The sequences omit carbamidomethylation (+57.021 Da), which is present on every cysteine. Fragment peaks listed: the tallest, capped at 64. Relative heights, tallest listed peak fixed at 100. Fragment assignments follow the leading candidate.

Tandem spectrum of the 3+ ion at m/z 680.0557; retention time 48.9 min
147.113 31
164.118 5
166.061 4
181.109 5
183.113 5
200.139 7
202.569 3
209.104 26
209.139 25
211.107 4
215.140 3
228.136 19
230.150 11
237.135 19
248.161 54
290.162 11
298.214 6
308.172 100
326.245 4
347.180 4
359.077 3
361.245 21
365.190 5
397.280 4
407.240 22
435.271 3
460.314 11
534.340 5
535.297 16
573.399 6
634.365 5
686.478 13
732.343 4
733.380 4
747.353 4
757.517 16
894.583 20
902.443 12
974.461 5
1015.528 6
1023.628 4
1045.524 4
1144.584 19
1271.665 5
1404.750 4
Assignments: 147.113 (y(1)), 248.161 (y(2)), 361.245 (y(3)), 460.314 (y(4)), 573.399 (y(5)), 686.478 (y(6)), 757.517 (y(7)), 894.583 (y(8)), 1023.628 (y(9)), 308.172 (b(3)), 407.240 (b(4)), 535.297 (b(5)), 634.365 (b(6)), 902.443 (b(9)), 1015.528 (b(10)), 1144.584 (b(11)), 733.380 (b(14)^2), 230.150 (y(2)-H2O), 290.162 (b(3)-H2O), 181.109 (internal AH-CO), 200.139 (internal VQ-CO), 209.104 (internal AH), 209.139 (internal HV-CO), 215.140 (internal LT), 228.136 (internal VQ), 237.135 (internal HV), 298.214 (internal ALL), 326.245 (internal LLV), 397.280 (internal ALLV), 435.271 (internal HALL)
Ranked matches:
  VAHVQVGN(-nh3)NLEHALLVLTK | 0.35
  VAHVQVGNN(-nh3)LEHALLVLTK | 0.35
The doubt is over which residue is modified.

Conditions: Origin (species): Bacillus subtilis subsp. subtilis str. 168. Experimental condition: strain: 168; material: affinity pull-down eluate; extract: SDS-PAGE gel band, in-gel trypsin digest. Protease: trypsin. Fragmentation = HCD.